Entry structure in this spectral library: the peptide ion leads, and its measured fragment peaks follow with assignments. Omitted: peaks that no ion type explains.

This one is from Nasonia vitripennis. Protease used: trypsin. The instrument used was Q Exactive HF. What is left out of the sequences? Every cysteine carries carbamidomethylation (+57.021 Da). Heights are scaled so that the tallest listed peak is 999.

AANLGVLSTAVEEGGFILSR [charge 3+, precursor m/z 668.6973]
143.08(78) b2
175.12(145) y1
185.16(201) internal VL-CO
200.14(73) internal NL-CO
201.12(114) internal LS
213.16(93) internal VL
228.13(72) internal NL
229.12(149) internal VE
257.12(327) b3
262.15(260) y2
300.15(101) internal AVE
342.21(98) a4
370.21(84) b4
375.24(344) y3
427.23(65) b5
488.32(288) y4
509.27(192) b6-NH3
526.30(148) b6
622.35(120) b7-NH3
635.39(167) y5
639.38(102) b7
692.41(380) y6
749.43(999) y7
878.47(589) y8
989.50(114) y9-H2O
1007.51(686) y9
1106.58(217) y10
1177.61(100) y11
Conf.: near certain, 99%

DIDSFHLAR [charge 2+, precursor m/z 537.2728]
86.10(638) immonium L/I
110.07(171) immonium H
120.08(361) immonium F
175.12(175) y1
201.12(999) a2
229.12(174) b2
246.16(98) y2
248.65(73) y4²⁺
344.14(74) b3
359.24(139) y3
365.70(76) y6²⁺
423.22(130) y7²⁺
496.30(191) y4
643.37(83) y5
730.40(166) y6
845.43(375) y7
Conf.: near certain, 99%

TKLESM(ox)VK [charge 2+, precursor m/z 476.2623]
72.08(17) immonium V
74.06(17) a1
84.04(28) immonium E-H2O
84.08(165) immonium K-NH3
86.10(24) immonium L/I
101.11(22) immonium K
102.05(16) immonium E
104.05(17) immonium M
129.10(999) y1-H2O
130.09(51) y1-NH3
147.11(107) y1
212.14(51) b2-H2O
230.15(161) b2
325.22(30) b3-H2O
343.23(51) b3
425.74(64) y7²⁺
444.26(45) precursor-CH4SO²⁺
480.25(63) y4
545.29(20) y5-CH4SO
609.29(116) y5
658.38(145) y6-CH4SO
722.37(270) y6
Conf.: near certain, 98%

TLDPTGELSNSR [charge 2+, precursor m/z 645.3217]
171.11(77) internal PT-CO
175.12(189) y1
187.14(999) a2
199.11(67) internal PT
215.14(380) b2
314.13(65) internal DPT
330.17(203) b3
423.21(59) y8-H2O²⁺
463.22(143) y4
480.74(432) y9²⁺
576.31(149) y5
705.35(59) y6
762.37(283) y7
863.42(193) y8
960.47(678) y9
1075.50(312) y10
Conf.: near certain, 99%